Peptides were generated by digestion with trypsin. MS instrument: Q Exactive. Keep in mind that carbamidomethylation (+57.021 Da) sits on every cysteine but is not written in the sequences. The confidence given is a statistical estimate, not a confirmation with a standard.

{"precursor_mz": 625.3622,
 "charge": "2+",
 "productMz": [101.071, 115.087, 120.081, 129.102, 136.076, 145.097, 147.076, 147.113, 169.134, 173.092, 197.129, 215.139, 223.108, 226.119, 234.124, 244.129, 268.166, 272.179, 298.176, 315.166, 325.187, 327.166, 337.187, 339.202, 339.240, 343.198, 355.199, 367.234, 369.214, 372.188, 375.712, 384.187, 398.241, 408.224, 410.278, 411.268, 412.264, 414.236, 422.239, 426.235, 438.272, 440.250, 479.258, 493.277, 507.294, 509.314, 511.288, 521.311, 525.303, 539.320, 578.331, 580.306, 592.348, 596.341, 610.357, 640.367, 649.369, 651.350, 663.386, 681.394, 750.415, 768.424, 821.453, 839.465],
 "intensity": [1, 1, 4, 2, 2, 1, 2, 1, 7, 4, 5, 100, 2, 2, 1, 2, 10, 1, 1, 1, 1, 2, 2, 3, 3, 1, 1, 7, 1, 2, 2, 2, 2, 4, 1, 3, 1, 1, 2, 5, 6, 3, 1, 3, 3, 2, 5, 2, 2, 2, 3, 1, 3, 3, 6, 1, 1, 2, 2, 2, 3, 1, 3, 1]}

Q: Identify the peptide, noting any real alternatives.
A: {"TAAPVAVASAPVPV": 0.99}

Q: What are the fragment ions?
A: 215.139: y2; 640.367: y7; 173.092: b2; 244.129: b3; 440.250: b5; 511.288: b6; 610.357: b7; 681.394: b8; 768.424: b9; 839.465: b10; 197.129: y2-H2O; 226.119: b3-H2O; 422.239: b5-H2O; 493.277: b6-H2O; 592.348: b7-H2O; 663.386: b8-H2O; 750.415: b9-H2O; 821.453: b10-H2O; 145.097: a2; 268.166: int(APV); 327.166: int(ASAP); 339.202: int(AAPV); 355.199: int(SAPV); 367.234: int(PVAV); 438.272: int(PVAVA); 525.303: int(PVAVAS)

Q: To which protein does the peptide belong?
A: Ccp84Ae (Ccp84Ae, O97062), residues 22 to 35.

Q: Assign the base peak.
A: The peak at m/z 215.139 is assigned to y2, which represents the last 2 residues (PV), charge 1+.

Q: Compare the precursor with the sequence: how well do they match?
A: The expected m/z is 625.3612, making the error +1.6 ppm.

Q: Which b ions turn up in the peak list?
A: b2, b3, b5, b6, b7, b8, b9 and b10.